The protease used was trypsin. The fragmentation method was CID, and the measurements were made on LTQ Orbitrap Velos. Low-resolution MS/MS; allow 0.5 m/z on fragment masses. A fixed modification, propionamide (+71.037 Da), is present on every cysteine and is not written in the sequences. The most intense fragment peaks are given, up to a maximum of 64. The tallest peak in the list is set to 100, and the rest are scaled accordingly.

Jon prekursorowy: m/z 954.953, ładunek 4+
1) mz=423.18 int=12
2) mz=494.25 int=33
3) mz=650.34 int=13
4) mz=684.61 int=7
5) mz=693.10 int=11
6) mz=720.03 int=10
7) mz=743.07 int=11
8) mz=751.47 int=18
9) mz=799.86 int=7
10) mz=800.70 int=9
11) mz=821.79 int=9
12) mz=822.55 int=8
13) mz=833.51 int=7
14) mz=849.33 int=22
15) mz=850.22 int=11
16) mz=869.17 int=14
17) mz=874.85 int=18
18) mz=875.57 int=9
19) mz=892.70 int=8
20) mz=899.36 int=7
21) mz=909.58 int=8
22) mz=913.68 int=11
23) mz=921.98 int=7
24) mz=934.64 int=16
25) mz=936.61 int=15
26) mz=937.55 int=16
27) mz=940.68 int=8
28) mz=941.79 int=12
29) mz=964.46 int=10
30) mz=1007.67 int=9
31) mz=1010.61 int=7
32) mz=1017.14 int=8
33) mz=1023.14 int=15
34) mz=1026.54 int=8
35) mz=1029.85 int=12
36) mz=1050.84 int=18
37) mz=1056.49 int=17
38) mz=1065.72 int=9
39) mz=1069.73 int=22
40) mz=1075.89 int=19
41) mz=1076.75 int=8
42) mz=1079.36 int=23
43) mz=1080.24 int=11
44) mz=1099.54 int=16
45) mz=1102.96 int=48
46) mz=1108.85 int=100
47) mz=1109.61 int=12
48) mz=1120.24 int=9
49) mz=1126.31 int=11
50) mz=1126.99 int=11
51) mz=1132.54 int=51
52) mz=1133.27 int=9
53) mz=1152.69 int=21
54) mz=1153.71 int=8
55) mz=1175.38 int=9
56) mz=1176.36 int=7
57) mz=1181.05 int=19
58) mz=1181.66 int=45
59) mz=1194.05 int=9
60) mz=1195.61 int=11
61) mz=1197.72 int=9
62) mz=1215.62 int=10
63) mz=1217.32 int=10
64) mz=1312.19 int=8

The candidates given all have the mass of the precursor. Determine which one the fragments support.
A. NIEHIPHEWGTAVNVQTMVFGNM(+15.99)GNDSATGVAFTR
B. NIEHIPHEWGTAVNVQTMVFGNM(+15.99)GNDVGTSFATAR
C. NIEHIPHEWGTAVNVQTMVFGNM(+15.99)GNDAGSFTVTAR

A
For the b and y ions, the match counts are 27 for A, 19 for B and 19 for C.

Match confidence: 95%
Peak identities: 423.18 y3, 494.25 y4 or b4, 650.34 y6, 743.07 b13++, 751.47 y7, 799.86 b14++, 849.33 b15++, 909.58 y9, 913.68 b16++, 1079.36 b19++, 1108.85 y31+++ or b31+++, 1132.54 b32+++, 1152.69 b20++, 1181.05 b21++, 1195.61 y12